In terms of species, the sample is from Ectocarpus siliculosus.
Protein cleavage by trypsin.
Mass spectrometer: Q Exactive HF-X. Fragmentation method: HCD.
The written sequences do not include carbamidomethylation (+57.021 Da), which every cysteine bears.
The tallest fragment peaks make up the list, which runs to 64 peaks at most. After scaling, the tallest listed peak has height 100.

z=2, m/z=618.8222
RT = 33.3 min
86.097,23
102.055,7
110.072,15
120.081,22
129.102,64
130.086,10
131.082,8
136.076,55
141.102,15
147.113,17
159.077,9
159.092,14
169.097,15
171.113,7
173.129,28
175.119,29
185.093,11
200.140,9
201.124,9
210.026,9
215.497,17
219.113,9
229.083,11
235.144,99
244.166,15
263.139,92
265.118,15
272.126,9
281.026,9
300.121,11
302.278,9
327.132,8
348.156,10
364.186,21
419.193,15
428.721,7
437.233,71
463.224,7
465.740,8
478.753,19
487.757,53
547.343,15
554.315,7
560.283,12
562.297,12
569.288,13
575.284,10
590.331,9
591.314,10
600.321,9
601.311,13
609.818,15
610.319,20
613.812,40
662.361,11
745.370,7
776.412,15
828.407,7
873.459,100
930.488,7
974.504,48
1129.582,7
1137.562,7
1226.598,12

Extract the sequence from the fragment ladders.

Precursor record: m/z 618.8222 | charge 2+ | neutral mass 1235.630 Da.

y-ion ladder, read starting at the C-terminus, from H2O plus a proton (19.018):
y1 147.113: +128.095 = K
y2 244.166: +97.053 = P
y? 662.361: +418.195 = a gap of unknown composition
y? 776.412: +114.051 = N
y? 873.459: +97.047 = P
y? 974.504: +101.045 = T
y? 1137.562: +163.058 = Y
Going from the last y ion to the whole peptide (MH+): 99.08 = V

The b-ion series, read from the N-terminus, with a start of 1.007 (one proton):
b2 263.139: +262.132 = possibly V + Y
b3 364.186: +101.047 = T
b5 575.284: +211.098 = possibly N + P

Result: VYTPN<gap 418.195>PK, incomplete where a mass is shown.

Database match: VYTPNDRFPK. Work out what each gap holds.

418.195 = DRF (calculated 418.196)
The peptide's calculated mass is 1235.630 Da.

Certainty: secure
Annotation: immonium F = 120.08, y(1)-H2O = 129.10, y(1)-NH3 = 130.09, immonium Y = 136.08, y(1) = 147.11, a(2) = 235.14, y(2) = 244.17, b(2) = 263.14, int YT = 265.12, int PND = 327.13, b(3) = 364.19, y(7)-NH3^2 = 428.72, y(7)^2 = 437.23, y(8)-H2O^2 = 478.75, y(8)^2 = 487.76, y(9)-H2O^2 = 560.28, y(9)^2 = 569.29, b(5) = 575.28, precursor-H2O^2 = 609.82, precursor-H2O^2+i = 610.32, y(5) = 662.36, y(6) = 776.41, b(7)-H2O = 828.41, y(7) = 873.46, y(8) = 974.50, y(9) = 1137.56